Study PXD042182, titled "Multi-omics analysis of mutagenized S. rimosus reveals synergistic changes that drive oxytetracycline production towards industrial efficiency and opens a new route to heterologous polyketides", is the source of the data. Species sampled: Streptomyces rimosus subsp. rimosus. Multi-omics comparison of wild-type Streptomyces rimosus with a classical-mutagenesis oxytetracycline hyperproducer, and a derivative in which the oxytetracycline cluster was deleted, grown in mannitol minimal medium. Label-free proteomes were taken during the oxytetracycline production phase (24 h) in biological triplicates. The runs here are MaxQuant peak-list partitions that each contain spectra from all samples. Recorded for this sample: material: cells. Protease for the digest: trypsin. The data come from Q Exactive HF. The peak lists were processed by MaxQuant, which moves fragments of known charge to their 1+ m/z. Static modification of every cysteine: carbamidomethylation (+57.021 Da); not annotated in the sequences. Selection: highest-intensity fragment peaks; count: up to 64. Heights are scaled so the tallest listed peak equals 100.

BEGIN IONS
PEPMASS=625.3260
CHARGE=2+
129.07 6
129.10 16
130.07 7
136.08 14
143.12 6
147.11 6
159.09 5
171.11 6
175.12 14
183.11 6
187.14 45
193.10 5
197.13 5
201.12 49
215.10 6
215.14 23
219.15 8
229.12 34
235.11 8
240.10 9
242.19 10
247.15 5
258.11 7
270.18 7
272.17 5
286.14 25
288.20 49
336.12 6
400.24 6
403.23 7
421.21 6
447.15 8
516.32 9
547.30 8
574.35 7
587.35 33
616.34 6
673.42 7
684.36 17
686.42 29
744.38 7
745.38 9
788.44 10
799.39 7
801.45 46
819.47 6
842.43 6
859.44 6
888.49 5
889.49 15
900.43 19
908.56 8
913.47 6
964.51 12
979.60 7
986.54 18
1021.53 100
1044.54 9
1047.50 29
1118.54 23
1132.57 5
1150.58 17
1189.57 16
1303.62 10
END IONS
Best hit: VEGYDVALDLR
Confidence: high, 99%
Modified residues: none
Calculated monoisotopic mass: 1248.6350 Da
Explained intensity: 50%
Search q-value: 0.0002
Species: Streptomyces rimosus
Observed mass: 1248.637 Da
Marked peaks:
mz,ion
136.08,imm Y
143.12,internal-VA-CO
171.11,internal-VA
175.12,y1
201.12,a2
215.10,internal-DV
229.12,b2
286.14,b3
288.20,y2
336.12,internal-GYD
403.23,y3
516.32,y4
587.35,y5
686.42,y6
801.45,y7
964.51,y8
1021.53,y9
1132.57,y10-H2O
1150.58,y10